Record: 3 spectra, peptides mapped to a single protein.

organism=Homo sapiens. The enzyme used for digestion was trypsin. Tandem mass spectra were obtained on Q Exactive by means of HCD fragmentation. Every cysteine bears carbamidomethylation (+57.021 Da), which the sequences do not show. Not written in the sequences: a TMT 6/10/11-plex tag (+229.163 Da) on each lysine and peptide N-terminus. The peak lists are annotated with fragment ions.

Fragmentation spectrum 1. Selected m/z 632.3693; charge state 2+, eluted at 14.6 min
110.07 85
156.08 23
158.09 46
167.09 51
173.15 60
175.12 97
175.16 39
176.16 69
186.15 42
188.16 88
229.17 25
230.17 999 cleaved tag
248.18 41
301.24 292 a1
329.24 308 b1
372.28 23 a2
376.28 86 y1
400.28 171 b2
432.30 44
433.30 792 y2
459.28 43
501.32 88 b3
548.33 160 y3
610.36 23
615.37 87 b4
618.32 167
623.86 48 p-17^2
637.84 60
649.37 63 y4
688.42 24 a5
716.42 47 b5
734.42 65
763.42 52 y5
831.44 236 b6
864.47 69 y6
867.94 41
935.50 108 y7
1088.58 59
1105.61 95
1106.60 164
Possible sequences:
#1 VATNTDGK 0.99

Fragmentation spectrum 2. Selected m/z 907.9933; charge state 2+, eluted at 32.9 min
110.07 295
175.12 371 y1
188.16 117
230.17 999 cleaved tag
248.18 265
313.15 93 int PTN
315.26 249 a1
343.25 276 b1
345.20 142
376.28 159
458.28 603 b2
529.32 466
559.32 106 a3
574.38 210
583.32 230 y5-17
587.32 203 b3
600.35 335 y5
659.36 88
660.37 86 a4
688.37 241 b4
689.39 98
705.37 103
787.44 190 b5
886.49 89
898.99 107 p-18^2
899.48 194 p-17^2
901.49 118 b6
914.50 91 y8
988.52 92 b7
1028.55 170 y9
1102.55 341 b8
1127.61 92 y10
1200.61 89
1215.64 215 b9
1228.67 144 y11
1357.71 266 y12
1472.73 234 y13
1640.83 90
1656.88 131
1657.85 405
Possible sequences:
#1 IDETVNSNIPTNLR 0.99

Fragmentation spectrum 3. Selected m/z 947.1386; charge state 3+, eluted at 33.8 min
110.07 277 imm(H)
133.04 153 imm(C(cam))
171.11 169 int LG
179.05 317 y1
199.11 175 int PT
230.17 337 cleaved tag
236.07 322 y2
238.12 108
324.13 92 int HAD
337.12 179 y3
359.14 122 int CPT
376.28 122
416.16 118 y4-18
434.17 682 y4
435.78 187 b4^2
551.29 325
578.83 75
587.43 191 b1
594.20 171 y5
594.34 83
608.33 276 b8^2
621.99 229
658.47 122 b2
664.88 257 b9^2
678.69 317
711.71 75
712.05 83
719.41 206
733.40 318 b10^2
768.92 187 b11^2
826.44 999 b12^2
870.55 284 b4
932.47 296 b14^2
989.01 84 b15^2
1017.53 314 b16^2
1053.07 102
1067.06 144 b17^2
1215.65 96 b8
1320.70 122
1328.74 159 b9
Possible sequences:
#1 KAPDAGGCLHADPDLGVLCPTGC 0.99

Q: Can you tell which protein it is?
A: Fibrinogen beta chain (FGB, P02675).

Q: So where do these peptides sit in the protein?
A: KAPDAGGCLHADPDLGVLCPTGC (88-110), IDETVNSNIPTNLR (183-196), VATNTDGK (306-313).

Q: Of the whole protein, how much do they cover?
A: 45 out of 491 residues (9%).